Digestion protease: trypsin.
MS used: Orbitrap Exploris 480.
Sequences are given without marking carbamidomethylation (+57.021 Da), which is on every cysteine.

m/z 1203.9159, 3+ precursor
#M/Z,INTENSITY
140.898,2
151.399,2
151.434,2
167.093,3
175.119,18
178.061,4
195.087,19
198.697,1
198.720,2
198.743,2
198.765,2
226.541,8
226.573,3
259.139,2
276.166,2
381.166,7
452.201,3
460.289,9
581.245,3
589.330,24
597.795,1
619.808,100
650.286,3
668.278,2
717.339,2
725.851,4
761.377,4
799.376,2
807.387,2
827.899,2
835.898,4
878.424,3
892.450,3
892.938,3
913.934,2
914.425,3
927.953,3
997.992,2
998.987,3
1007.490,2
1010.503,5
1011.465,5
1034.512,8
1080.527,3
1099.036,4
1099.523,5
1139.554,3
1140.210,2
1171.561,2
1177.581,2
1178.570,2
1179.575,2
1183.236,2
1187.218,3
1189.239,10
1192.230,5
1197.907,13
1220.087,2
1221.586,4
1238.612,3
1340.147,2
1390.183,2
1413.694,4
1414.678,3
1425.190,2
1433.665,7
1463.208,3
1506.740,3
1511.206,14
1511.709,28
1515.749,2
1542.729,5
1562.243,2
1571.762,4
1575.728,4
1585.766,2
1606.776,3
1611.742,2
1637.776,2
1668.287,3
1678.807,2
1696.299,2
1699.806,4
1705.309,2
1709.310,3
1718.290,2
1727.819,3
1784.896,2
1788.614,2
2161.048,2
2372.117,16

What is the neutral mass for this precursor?
Subtract 1.00728 from the m/z and multiply the result by 3: 3608.726 Da.

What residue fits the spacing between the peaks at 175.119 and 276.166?
Taking the difference yields 101.047, in agreement with threonine (T), residue mass 101.048.

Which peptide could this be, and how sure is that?
GHWAESFVTRLEEAGIATGFPDGTYRGDEAITR
Assignment confidence: confident, 99%
Other possibilities: none

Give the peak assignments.
a2 at 167.093; y1 at 175.119; b2 at 195.087; y2-NH3 at 259.139; y2 at 276.166; b3 at 381.166; b4 at 452.201; y4 at 460.289; b5 at 581.245; y5 at 589.330; y11++ at 619.808; b6 at 668.278; y13-NH3++ at 717.339; y13++ at 725.851; y7 at 761.377; y14++ at 799.376; b14++ at 807.387; y15++ at 827.899; b15++ at 835.898; y16++ at 878.424; y17++ at 913.934; b17++ at 927.953; b19-H2O++ at 997.992; y19++ at 998.987; y20++ at 1034.512; y21++ at 1099.036; b10 at 1171.561; parent-H2O+++ at 1197.907; y23++ at 1220.087; y11-NH3 at 1221.586; y11 at 1238.612; y25-NH3++ at 1340.147; b12 at 1413.694; b26++ at 1425.190; y13-NH3 at 1433.665; y27-NH3++ at 1463.208; y28-NH3++ at 1506.740; b28++ at 1511.206; b28++ isotope at 1511.709; b13 at 1542.729; b29++ at 1575.728; y30-NH3++ at 1606.776; y31-NH3++ at 1699.806; b32-H2O++ at 1709.310; b22 at 2372.117

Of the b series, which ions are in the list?
b2, b3, b4, b5, b6, b10, b12, b13, b14, b15, b17, b22, b26, b28 and b29.